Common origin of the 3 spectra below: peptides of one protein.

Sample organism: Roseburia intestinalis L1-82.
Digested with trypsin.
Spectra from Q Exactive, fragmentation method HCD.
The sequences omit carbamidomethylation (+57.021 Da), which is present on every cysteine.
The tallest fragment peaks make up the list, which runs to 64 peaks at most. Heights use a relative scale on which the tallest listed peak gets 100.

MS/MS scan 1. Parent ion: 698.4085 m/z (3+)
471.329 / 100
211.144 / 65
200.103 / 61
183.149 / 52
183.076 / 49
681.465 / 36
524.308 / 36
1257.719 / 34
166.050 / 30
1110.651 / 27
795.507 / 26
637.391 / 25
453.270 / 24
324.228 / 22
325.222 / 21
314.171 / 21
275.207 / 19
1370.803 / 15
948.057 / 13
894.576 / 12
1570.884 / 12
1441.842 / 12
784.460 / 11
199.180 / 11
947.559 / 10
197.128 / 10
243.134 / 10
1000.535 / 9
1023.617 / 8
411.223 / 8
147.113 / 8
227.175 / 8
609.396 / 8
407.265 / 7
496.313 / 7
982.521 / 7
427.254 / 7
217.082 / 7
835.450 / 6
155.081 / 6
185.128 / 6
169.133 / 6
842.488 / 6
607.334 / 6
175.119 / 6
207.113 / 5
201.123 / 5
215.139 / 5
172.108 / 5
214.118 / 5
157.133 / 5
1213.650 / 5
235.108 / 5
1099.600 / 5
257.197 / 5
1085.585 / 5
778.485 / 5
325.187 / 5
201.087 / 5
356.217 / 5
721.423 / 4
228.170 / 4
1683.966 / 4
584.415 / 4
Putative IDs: {"AQPLIEALFSEVNPIPVKK": "secure"}
Annotated peaks: 147.11 -> y1; 157.13 -> internal-AL-CO; 169.13 -> internal-PV-CO; 172.11 -> a2; 183.08 -> b2-NH3; 183.15 -> internal-PL-CO; 185.13 -> internal-AL; 197.13 -> internal-PV; 199.18 -> internal-LI-CO; 200.10 -> b2; 201.09 -> internal-EA; 207.11 -> internal-FS-CO; 211.14 -> internal-PL; 214.12 -> internal-VN; 215.14 -> internal-IE-CO; 217.08 -> internal-SE; 227.18 -> internal-LI; 228.17 -> internal-VK; 235.11 -> internal-FS; 243.13 -> internal-IE; 257.20 -> y2-H2O; 275.21 -> y2; 314.17 -> internal-IEA; 324.23 -> internal-PLI; 325.19 -> internal-NPI; 325.22 -> internal-PVK; 356.22 -> internal-LIE; 407.27 -> internal-PIPV; 427.25 -> internal-LIEA; 453.27 -> internal-PLIE; 471.33 -> y4; 524.31 -> internal-PLIEA; 584.42 -> y5; 637.39 -> internal-PLIEAL; 681.47 -> y6; 721.42 -> y13²⁺; 778.49 -> y7-NH3; 795.51 -> y7; 842.49 -> y15²⁺; 894.58 -> y8; 947.56 -> y17²⁺; 948.06 -> y17²⁺ 13C; 1023.62 -> y9; 1110.65 -> y10; 1257.72 -> y11; 1370.80 -> y12; 1441.84 -> y13; 1570.88 -> y14; 1683.97 -> y15

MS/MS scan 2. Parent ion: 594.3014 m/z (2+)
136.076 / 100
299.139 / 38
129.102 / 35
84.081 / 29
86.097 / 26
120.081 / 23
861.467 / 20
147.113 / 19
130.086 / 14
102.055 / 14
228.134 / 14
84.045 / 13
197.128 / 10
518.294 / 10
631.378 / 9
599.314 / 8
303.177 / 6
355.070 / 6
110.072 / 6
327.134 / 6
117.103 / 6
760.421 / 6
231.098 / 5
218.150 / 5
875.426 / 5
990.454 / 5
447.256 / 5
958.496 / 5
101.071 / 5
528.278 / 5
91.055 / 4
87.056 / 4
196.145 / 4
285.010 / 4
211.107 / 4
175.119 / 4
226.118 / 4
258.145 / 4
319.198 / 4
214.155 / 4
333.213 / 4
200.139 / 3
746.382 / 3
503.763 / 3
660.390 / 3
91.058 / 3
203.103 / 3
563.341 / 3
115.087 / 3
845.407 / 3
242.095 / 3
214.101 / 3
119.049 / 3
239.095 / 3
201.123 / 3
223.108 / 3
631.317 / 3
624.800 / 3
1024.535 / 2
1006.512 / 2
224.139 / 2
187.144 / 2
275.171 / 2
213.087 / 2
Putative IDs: {"YYTEIANSVK": "secure"}
Annotated peaks: 84.05 -> imm. E-H2O; 84.08 -> imm. K-NH3; 86.10 -> imm. L/I; 87.06 -> imm. N; 102.06 -> imm. E; 129.10 -> y1-H2O; 130.09 -> y1-NH3; 136.08 -> imm. Y; 147.11 -> y1; 203.10 -> internal-TE-CO; 213.09 -> internal-TE-H2O; 231.10 -> internal-TE; 299.14 -> a2; 327.13 -> b2; 333.21 -> y3; 447.26 -> y4; 503.76 -> y9-H2O²⁺; 518.29 -> y5; 631.38 -> y6; 760.42 -> y7; 861.47 -> y8; 1006.51 -> y9-H2O; 1024.54 -> y9

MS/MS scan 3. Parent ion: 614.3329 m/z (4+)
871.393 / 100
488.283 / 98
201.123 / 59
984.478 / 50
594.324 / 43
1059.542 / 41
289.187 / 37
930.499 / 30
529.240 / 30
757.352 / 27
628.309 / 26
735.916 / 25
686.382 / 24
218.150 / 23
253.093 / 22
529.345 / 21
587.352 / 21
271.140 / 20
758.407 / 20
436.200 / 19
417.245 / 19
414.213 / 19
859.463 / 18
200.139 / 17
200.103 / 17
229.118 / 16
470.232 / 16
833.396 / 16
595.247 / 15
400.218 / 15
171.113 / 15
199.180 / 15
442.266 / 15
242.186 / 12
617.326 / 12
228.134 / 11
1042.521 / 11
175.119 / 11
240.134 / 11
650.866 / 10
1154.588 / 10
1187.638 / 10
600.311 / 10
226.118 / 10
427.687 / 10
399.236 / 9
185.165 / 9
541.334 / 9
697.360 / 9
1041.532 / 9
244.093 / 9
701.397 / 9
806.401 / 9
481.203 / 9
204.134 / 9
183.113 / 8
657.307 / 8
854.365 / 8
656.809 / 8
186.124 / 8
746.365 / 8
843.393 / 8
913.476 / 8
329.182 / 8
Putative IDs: {"LYHDVENIVAIKEATGNVAQAAK": "secure"}
Annotated peaks: 171.11 -> internal-VA; 200.10 -> internal-AQ; 200.14 -> y2-H2O; 201.12 -> y2-NH3; 218.15 -> y2; 228.13 -> internal-NI; 229.12 -> internal-VE; 242.19 -> internal-IK; 244.09 -> internal-EN; 253.09 -> internal-HD; 271.14 -> internal-GNV; 289.19 -> y3; 329.18 -> internal-KEA; 399.24 -> y4-H2O; 400.22 -> y4-NH3; 414.21 -> b3; 417.25 -> y4; 427.69 -> b7-NH3²⁺; 436.20 -> b7²⁺; 442.27 -> internal-AIKE; 481.20 -> internal-HDVE; 488.28 -> y5; 529.24 -> b4; 587.35 -> y6; 594.32 -> y12²⁺; 600.31 -> a5; 628.31 -> b5; 650.87 -> y13²⁺; 686.38 -> y14²⁺; 701.40 -> y7; 735.92 -> y15²⁺; 757.35 -> b6; 758.41 -> y8; 843.39 -> a7; 854.37 -> b7-NH3; 859.46 -> y9; 871.39 -> b7; 913.48 -> y10-NH3; 930.50 -> y10; 984.48 -> b8; 1041.53 -> y11-H2O; 1042.52 -> y11-NH3; 1059.54 -> y11; 1154.59 -> b10; 1187.64 -> y12

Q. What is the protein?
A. 4-hydroxy-tetrahydrodipicolinate synthase (dapA, C7GAJ1).

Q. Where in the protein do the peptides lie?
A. YYTEIANSVK (120-129), LYHDVENIVAIKEATGNVAQAAK (153-175), AQPLIEALFSEVNPIPVKK (239-257).

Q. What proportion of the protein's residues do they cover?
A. Covered: 52 of 296 residues = 18%.